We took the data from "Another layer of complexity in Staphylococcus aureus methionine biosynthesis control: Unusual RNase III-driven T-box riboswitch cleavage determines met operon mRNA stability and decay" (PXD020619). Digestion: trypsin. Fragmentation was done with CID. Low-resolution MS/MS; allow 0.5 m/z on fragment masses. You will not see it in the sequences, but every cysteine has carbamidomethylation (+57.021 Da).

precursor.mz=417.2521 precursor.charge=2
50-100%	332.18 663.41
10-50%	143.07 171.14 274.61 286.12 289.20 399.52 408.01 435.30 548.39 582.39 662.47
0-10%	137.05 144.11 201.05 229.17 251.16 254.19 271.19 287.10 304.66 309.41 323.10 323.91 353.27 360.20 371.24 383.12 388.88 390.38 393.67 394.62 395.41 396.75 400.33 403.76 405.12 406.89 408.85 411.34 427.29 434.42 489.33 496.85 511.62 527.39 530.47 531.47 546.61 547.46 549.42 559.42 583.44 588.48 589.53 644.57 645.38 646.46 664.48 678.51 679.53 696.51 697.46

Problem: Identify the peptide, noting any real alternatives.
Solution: GIDINR[+10.0083]K[+8.0142]
Reliability: almost certain

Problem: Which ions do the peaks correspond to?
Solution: 435.30 (y(3)), 548.39 (y(4)), 274.61 (y(4) 2+), 663.41 (y(5)), 332.18 (y(5) 2+), 388.88 (y(6) 2+), 171.14 (b(2)), 286.12 (b(3)), 679.53 (b(6)), 137.05 (y(1)-H2O), 645.38 (y(5)-H2O), 662.47 (b(6)-NH3), 143.07 (a(2)), 371.24 (a(4)), 408.01 (precursor-H2O 2+), 549.42 (y(4) 13C), 664.48 (y(5) 13C)

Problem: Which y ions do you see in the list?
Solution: y3, y4, y5 and y6.

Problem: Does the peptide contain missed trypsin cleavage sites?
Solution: None.